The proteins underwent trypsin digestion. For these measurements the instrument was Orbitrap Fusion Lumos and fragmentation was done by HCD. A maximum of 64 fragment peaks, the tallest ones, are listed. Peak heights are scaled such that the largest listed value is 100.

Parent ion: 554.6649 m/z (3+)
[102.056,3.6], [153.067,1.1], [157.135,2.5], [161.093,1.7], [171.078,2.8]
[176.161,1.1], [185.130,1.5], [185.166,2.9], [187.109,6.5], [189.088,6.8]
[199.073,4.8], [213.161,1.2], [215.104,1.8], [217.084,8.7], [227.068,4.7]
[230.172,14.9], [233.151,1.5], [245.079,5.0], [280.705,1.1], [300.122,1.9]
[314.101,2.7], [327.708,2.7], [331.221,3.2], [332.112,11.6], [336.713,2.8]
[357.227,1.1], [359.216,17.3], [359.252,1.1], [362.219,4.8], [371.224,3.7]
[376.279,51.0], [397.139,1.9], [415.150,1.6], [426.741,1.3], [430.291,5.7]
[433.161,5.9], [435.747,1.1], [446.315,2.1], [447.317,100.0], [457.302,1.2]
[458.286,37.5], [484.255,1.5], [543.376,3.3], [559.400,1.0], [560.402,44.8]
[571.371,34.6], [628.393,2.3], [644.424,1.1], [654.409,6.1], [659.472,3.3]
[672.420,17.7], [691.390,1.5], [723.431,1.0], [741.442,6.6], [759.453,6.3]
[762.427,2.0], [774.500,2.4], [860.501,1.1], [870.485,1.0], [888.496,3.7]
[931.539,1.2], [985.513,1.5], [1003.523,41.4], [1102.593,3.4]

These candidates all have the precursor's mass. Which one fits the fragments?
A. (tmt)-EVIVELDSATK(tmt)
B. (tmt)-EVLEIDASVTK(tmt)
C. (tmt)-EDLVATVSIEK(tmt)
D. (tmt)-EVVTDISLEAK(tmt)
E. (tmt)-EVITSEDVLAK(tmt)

E fits best. b and y ion matches: 4 for A, 4 for B, 2 for C, 4 for D and 14 for E.

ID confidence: 0.99
Fragment matches:
y2	447.317
y1	376.279
y3	560.402
b7	1003.523
b2	458.286
b3	571.371
b4	672.420
b1	359.216
tag ion	230.172
SED internal	332.112
SE internal	217.084
TS internal	189.088
b5-H2O	741.442
DV-CO internal	187.109
b5	759.453
b4-H2O	654.409
TSED internal	433.161
a2	430.291
ED internal	245.079
SE-H2O internal	199.073
ED-H2O internal	227.068
b6	888.496
imm. E	102.056
b8	1102.593
y4	659.472
a3	543.376
a1	331.221
VI-CO internal	185.166
TS-H2O internal	171.078
SED-H2O internal	314.101
LA-CO internal	157.135
y5	774.500
DV internal	215.104
TS-CO internal	161.093
b7-H2O	985.513
LA internal	185.130
VI internal	213.161
y3^2	280.705
a6	860.501
a4	644.424
y1-NH3	359.252
b6-H2O	870.485